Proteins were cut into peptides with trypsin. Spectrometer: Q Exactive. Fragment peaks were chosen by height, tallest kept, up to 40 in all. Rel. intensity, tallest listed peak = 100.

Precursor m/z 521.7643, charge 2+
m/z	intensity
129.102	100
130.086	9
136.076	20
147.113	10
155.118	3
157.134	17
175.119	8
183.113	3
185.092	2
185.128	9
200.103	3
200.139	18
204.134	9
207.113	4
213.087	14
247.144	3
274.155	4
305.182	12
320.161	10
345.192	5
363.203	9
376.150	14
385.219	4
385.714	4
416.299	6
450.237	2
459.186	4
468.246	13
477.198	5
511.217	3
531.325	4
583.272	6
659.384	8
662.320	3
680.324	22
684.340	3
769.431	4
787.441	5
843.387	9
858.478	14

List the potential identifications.
1) AKYPDYTGK (99%)

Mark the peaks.
- 129.102: y1-18
- 130.086: y1-17
- 136.076: immonium Y
- 147.113: y1
- 183.113: b2-17
- 200.139: b2
- 204.134: y2
- 305.182: y3
- 345.192: b3-18
- 363.203: b3
- 376.150: internal YPD
- 450.237: y4-18
- 468.246: y4
- 477.198: internal PDYT
- 583.272: y5
- 662.320: y6-18
- 680.324: y6
- 843.387: y7

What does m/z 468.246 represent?
m/z 468.246 is labelled y4, which refers to the last 4 residues (YTGK), charge 1+.

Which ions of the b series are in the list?
b2 and b3.

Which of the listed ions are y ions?
y1, y2, y3, y4, y5, y6 and y7.